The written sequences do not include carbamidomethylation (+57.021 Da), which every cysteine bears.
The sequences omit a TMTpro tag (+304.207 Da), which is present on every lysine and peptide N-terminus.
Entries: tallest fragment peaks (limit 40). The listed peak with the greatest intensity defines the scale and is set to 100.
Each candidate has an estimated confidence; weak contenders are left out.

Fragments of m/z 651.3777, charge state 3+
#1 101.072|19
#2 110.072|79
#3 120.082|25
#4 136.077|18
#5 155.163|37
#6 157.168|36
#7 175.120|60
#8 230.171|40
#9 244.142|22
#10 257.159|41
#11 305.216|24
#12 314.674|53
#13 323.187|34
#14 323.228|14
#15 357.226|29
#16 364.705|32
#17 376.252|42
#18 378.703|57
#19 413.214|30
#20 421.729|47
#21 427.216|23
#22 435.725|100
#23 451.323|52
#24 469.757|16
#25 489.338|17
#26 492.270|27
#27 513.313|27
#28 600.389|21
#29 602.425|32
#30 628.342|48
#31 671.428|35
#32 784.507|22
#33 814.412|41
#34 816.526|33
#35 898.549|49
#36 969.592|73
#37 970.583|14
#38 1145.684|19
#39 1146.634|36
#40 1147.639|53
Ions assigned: imm(Q) at 101.07 | imm(H) at 110.07 | y1 at 175.12 | b2²⁺ at 257.16 | whole tag at 305.22 | b3²⁺ at 314.67 | b1 at 376.25 | b4²⁺ at 378.70 | int. NLAN at 413.21 | b5-NH3²⁺ at 427.22 | b5²⁺ at 435.73 | b6²⁺ at 492.27 | b2 at 513.31 | y5 at 600.39 | b3 at 628.34 | y6 at 671.43 | y7 at 784.51 | y8 at 898.55 | y9 at 969.59
Best hit: AHDQNLANLALQALR (prob. 90%)
Modifications: only the fixed ones; Precursor error: +9.7 ppm; Cleavages seen: 11 of 14; Measured neutral mass: 1951.111 Da; Order not fixed by the main ion series: L11-L14

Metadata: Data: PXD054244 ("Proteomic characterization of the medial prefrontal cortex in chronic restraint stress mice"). The sample comes from Mus musculus. Recorded for this sample: material: medial prefrontal cortex. Proteolysis was carried out with trypsin. Spectra were acquired on Orbitrap Fusion Lumos.